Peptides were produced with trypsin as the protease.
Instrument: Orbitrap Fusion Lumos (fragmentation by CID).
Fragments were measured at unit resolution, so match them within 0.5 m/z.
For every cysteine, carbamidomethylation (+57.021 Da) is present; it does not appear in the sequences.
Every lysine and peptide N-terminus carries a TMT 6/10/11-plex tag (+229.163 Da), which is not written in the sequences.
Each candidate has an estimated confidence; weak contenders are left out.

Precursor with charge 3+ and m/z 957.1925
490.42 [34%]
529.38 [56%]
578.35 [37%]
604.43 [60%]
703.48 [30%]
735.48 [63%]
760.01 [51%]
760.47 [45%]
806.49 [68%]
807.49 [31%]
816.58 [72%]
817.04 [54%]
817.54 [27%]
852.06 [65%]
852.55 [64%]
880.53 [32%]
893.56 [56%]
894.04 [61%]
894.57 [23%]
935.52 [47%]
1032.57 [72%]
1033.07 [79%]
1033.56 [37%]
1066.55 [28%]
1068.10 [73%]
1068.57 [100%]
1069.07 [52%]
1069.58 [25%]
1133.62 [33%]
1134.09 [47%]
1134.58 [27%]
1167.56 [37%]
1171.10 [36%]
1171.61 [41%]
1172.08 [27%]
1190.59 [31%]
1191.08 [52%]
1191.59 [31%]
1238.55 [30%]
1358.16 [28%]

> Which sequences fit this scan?
  LADLIERDHLLLATMEAMNGGK, confident, 99%

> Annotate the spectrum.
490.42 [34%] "y(3)"
529.38 [56%] "b(3)"
578.35 [37%] "b(8)(2+)"
604.43 [60%] "y(4)"
703.48 [30%] "b(10)(2+)"
735.48 [63%] "y(5)"
760.01 [51%] "b(11)(2+)"
760.47 [45%] "none"
806.49 [68%] "y(6)"
807.49 [31%] "y(6) iso1"
816.58 [72%] "b(12)(2+)"
817.04 [54%] "none"
817.54 [27%] "none"
852.06 [65%] "b(13)(2+)"
852.55 [64%] "none"
880.53 [32%] "none"
893.56 [56%] "none"
894.04 [61%] "none"
894.57 [23%] "none"
935.52 [47%] "y(7)"
1032.57 [72%] "none"
1033.07 [79%] "b(16)(2+)"
1033.56 [37%] "none"
1066.55 [28%] "y(8)"
1068.10 [73%] "none"
1068.57 [100%] "b(17)(2+)"
1069.07 [52%] "none"
1069.58 [25%] "none"
1133.62 [33%] "none"
1134.09 [47%] "b(18)(2+)"
1134.58 [27%] "none"
1167.56 [37%] "y(9)"
1171.10 [36%] "none"
1171.61 [41%] "y(19)(2+)"
1172.08 [27%] "none"
1190.59 [31%] "none"
1191.08 [52%] "b(19)(2+)"
1191.59 [31%] "none"
1238.55 [30%] "y(10)"
1358.16 [28%] "none"

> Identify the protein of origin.
Aldehyde dehydrogenase 1A1 (ALDH1A1, P48644, Bos taurus), residues 92 to 113.